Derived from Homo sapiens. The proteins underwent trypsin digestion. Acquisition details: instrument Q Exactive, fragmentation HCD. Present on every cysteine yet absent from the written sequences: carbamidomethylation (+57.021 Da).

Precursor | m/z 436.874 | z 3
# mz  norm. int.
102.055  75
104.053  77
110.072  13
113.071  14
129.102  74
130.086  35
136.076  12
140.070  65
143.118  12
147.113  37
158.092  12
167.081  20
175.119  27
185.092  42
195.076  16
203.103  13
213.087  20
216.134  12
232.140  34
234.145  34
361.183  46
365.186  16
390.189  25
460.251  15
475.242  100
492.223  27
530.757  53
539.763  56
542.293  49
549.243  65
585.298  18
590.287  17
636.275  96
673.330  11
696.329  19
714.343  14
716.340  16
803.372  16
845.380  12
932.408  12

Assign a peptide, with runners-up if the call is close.
KNVEAMSGMEGR
Confidence: secure
Also possible: none

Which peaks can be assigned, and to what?
- immonium E, 102.055
- immonium M, 104.053
- b2-H2O++, 113.071
- y1-NH3, 158.092
- y1, 175.119
- y2, 232.140
- y3, 361.183
- y4, 492.223
- b5, 542.293
- y5, 549.243
- y6, 636.275
- b6, 673.330

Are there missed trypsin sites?
1 in total, after K1.